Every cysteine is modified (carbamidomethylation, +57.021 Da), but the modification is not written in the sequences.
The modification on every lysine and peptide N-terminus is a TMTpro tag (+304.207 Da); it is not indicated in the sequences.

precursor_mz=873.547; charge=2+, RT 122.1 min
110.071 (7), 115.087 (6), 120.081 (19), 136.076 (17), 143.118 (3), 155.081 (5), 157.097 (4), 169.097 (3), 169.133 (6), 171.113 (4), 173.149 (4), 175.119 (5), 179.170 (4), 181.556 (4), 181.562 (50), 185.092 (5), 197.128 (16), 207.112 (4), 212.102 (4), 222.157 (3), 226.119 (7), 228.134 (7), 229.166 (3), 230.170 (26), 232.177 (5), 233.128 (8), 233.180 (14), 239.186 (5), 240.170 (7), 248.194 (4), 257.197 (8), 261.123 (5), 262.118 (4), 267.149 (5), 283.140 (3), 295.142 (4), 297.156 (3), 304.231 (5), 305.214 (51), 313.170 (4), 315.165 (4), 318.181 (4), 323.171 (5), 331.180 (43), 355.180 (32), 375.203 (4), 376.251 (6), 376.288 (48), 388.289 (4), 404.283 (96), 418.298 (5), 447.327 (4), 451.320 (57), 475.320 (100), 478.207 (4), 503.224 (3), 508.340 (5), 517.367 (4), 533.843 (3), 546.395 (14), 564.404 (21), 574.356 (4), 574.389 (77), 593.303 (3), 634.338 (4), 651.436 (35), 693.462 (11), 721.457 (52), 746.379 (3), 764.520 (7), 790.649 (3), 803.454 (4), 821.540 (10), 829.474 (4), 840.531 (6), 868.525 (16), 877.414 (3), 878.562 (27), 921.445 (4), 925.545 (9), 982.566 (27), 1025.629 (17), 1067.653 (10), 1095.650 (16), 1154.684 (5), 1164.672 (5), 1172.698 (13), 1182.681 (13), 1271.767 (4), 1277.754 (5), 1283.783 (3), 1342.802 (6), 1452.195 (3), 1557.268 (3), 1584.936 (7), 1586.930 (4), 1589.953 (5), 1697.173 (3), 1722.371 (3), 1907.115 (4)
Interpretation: VAVFFGGLSIK
P(correct): 0.99
Mods: only the fixed ones
Elemental formula: C72[13C]14H138N14[15N]4O19
Cleavages seen: 10 of 10
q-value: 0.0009
Protein match: Spliceosome RNA helicase DDX39B (DDX39B, Q13838)
Location: 145-155
Precursor neutral mass: 1745.079 Da
Peaks accounted for: 475.320 [b2+] | 404.283 [b1+] | 574.389 [b3+] | 451.320 [y1+] | 721.457 [b4+] | 305.214 [tag ion] | 376.288 [a1+] | 651.436 [y3+] | 878.562 [y6+] | 982.566 [b7+] | 564.404 [y2+] | 120.081 [imm(F)] | 1025.629 [y7+] | 1095.650 [b8+] | 868.525 [b5+] | 546.395 [a3+] | 1172.698 [y8+] | 1182.681 [b9+] | 693.462 [a4+] | 1067.653 [a8+] | 821.540 [y5+] | 925.545 [b6+] | 764.520 [y4+] | 228.134 [int. GGL] | 840.531 [a5+] | 1342.802 [y10+] | 267.149 [int. FF-CO] | 1277.754 [b10-H2O+] | 1154.684 [y8-H2O+] | 1164.672 [b9-H2O+] | 295.142 [int. FF] | 375.203 [int. FGGL] | 315.165 [int. GGLS] | 318.181 [int. AVF] | 171.113 [int. AV] | 262.118 [int. FGG] | 1271.767 [y9+] | 447.327 [a2+] | 143.118 [int. AV-CO]

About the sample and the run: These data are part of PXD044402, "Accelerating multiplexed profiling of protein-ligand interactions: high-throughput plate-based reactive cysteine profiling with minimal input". In terms of species, the sample is from Homo sapiens. Conditions of this sample: strain: HEK293T; material: cell lysate; extract: DBIA-labelled cysteine peptides, streptavidin enrichment. Proteolytic enzyme: trypsin. Data were collected with HCD fragmentation on Orbitrap Eclipse.